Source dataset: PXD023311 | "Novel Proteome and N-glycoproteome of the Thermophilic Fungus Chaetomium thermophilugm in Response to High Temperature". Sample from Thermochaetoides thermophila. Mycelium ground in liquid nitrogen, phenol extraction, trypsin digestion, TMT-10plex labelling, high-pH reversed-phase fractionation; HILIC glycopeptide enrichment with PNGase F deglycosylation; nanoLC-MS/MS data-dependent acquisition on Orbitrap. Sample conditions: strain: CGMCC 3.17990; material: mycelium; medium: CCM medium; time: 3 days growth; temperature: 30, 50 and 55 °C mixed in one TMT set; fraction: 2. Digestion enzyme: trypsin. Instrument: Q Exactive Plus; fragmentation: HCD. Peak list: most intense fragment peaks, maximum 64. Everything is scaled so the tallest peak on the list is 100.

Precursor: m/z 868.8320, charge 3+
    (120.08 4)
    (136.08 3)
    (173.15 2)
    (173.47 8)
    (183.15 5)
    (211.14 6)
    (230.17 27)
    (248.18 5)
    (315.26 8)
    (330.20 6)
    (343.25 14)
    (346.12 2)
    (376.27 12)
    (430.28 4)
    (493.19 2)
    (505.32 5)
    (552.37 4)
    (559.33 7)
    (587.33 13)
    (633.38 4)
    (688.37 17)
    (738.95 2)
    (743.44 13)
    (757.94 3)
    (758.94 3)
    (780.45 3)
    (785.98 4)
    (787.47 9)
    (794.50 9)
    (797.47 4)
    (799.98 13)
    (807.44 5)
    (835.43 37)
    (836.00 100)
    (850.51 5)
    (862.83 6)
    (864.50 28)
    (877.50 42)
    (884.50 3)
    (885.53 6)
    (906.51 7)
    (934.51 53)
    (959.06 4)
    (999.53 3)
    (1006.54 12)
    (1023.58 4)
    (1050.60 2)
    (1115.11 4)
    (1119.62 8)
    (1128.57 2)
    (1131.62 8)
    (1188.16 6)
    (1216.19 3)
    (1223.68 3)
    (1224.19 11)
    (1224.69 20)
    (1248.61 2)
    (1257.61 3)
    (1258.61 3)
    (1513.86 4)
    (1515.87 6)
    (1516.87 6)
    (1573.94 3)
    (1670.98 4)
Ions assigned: y1+ +K(tmt) at 376.27 | y2+ +E at 505.32 | y3+ +Q at 633.38 | y4+ +F at 780.45 | y5+ +P at 877.50 | y6+ +E at 1006.54 | y7+ +I at 1119.62 | y8++ +K(tmt) at 738.95 | y9+ +P at 1573.94 | y9++ at 787.47 | y10+ +P at 1670.98 | y10++ at 836.00 | y11++ +V at 885.53 | y12++ +F at 959.06 | y13++ +E at 1023.58 | y15++ +SE at 1131.62 | b1+ +(tmt)-I at 343.25 | b2+ +S at 430.28 | b3+ +E at 559.33 | b4+ +E at 688.37 | b5+ +F at 835.43 | b6+ +V at 934.51 | b9++ +PPK(tmt) at 743.44 | b10++ +I at 799.98 | b11++ +E at 864.50 | b14++ +PFQ at 1050.60 | b15++ +E at 1115.11 | a1+ at 315.26 | a5+ at 807.44 | a6+ at 906.51 | parent-H2O+++ at 862.83 | internal-SEE at 346.12 | internal-SEEF at 493.19 | internal-PPK(tmt) at 552.37 | internal-PPK(tmt)IE at 794.50 | imm(F) at 120.08 | cleaved tag at 230.17
Hits: {"(tmt)-ISEEFVPPK(tmt)IEPFQEK(tmt)": "very strong"}
Formula: C114[13C]12H197N22[15N]3O33; Theoretical neutral mass: 2603.4819 Da; Share of listed intensity explained: 78%; Bonds covered: 15 of 15; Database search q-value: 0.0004; From protein: Eukaryotic translation initiation factor 3 subunit B (PRT1, G0RXS6); Neutral mass: 2603.474 Da